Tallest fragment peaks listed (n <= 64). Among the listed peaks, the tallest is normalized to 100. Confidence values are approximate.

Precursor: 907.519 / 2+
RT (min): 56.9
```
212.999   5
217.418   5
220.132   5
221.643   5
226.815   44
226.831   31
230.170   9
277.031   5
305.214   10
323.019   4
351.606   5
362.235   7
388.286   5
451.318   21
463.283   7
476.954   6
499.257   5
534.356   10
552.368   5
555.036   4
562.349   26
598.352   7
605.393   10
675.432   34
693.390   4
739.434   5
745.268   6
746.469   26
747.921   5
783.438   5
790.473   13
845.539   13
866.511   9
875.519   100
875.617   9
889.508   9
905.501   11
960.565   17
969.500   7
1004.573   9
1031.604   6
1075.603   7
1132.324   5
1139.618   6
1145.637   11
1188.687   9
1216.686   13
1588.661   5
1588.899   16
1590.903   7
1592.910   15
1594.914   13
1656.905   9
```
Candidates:
  (tmtpro)-GTVIAVDANAM(ox)K(tmtpro)	very high
Chemical formula: C66[13C]14H138N16[15N]4O24S; Intensity explained: 60%; Source protein: Large ribosomal subunit protein uL24 (rplX, Q6MPB7); Protein positions: 23-34; Stretches of unproven order: none
Interpreted peaks:
305.21  tag ion
362.24  b1
451.32  y1
463.28  b2
534.36  a3
562.35  b3
598.35  y2
605.39  y3-CH4SO
675.43  b4
746.47  b5
783.44  y4
790.47  y5-CH4SO
845.54  b6
875.52  parent-CH4SO^2
905.50  y6-CH4SO
960.57  b7
969.50  y6
1004.57  y7-CH4SO
1031.60  b8
1075.60  y8-CH4SO
1139.62  y8
1145.64  b9
1188.69  a10
1216.69  b10

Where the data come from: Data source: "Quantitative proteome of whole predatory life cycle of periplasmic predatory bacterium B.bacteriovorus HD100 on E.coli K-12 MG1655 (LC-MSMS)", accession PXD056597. Sample from Bdellovibrio bacteriovorus HD100. Sample details: strain: HD100 and K-12 MG1655; material: cell pellet; genotype: wild type; medium: Ca/HEPES buffer. The digest was prepared with trypsin. The instrument was Orbitrap Fusion Lumos.